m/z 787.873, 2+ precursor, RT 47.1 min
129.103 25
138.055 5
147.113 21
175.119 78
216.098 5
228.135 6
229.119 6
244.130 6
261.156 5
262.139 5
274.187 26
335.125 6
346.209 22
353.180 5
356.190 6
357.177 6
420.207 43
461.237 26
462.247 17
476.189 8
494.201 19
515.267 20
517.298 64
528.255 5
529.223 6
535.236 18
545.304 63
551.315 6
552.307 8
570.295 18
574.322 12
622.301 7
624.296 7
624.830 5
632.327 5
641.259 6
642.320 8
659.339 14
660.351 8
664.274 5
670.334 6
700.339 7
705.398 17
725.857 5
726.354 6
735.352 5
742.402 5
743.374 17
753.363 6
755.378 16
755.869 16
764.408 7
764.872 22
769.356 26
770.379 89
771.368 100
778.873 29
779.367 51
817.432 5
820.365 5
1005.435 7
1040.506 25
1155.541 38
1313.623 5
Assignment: RGQVEGQGVEDGTS(+27.99)K (90%)
Molecular formula: C62H103N21O27
Calculated mass: 1573.7332 Da
Neutral mass: 1573.731 Da
Fragment annotation: 129.103: y1-H2O | 147.113: y1 | 244.130: y2-H2O | 262.139: y2 | 357.177: internal-QVE | 420.207: y4 | 535.236: y5 | 570.295: b5 | 664.274: y6 | 755.378: b7 | 778.873: prec-H2O^2 | 779.367: prec-NH3^2 | 820.365: y8 | 1005.435: y10 | 1040.506: b10 | 1155.541: b11 | 1313.623: b13

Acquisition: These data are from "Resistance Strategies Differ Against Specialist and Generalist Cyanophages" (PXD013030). Recorded for this sample: organism: Synechococcus; treatment: cyanophage infection. enzyme=trypsin. Which instrument and fragmentation? Q Exactive and HCD.